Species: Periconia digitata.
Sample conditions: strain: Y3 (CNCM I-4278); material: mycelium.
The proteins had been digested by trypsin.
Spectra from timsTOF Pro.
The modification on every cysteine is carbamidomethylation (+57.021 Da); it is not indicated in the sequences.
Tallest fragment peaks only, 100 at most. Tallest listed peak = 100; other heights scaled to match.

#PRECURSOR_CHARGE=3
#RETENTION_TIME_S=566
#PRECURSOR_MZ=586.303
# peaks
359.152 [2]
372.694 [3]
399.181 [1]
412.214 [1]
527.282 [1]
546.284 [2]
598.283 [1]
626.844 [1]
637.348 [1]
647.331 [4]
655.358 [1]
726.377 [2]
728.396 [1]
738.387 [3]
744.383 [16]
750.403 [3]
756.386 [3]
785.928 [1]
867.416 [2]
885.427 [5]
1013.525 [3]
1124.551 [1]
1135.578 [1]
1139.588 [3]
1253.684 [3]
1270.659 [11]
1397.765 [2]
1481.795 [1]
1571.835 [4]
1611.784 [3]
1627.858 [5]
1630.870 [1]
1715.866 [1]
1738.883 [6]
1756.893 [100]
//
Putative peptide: [Acetyl]-SGATKPTAEKPTAAAADK
Match probability: 0.99
Calculated mass: 1755.9003 Da
Backbone bonds with an ion: 10 of 17
Protein's organism: Periconia digitata
Residues the ladder does not order: P6-A8, A13-K18
Ions assigned:
546.284: y6
647.331: y7 +T
744.383: y8 +P
372.694: y8++
1270.659: y13
750.403: y15++ +TK
785.928: y16++ +A
1627.858: y17 +G
359.152: b4
756.386: b8
885.427: b9 +E
1013.525: b10 +K
726.377: y8-H2O
1481.795: y15-H2O
738.387: b8-H2O
867.416: b9-H2O
1756.893: parent
412.214: int(PTAAA)
527.282: int(PTAEK)